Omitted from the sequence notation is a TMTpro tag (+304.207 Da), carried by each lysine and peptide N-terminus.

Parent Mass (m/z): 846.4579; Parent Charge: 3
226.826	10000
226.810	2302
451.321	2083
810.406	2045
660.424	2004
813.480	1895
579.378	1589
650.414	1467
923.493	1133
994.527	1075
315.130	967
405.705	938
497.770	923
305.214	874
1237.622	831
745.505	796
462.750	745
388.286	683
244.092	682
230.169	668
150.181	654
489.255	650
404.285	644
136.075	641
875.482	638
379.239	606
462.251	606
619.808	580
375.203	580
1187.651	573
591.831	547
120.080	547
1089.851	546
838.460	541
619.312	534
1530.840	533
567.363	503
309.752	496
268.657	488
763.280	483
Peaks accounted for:
451.32 y1+
810.41 b5+
813.48 y4+
579.38 y2+
650.41 y3+
923.49 b6+
994.53 b7+
315.13 int(AQD)
305.21 tag ion
1237.62 b9+
136.08 Imm-Y
375.20 int(LFN)
120.08 Imm-F
Interpretation: YNGGNLAQDLFNIYAQK (confidence 99%)
Mods: only the fixed ones
Formula: C103[13C]14H179N25[15N]4O33
Monoisotopic mass: 2536.3571 Da
Matched intensity: 35%
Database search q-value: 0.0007
Source protein: YARHG domain-containing protein (Bd2480, Q6MKC2)
Protein positions: 421-437
Order taken from the database: Y1-N5, Q8-D9, L10-I13

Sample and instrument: Sample: Bdellovibrio bacteriovorus HD100. Sample conditions: strain: HD100 and K-12 MG1655; material: cell pellet; genotype: wild type; medium: Ca/HEPES buffer. Peptides were produced with trypsin as the protease. The spectra were recorded on Orbitrap Fusion Lumos.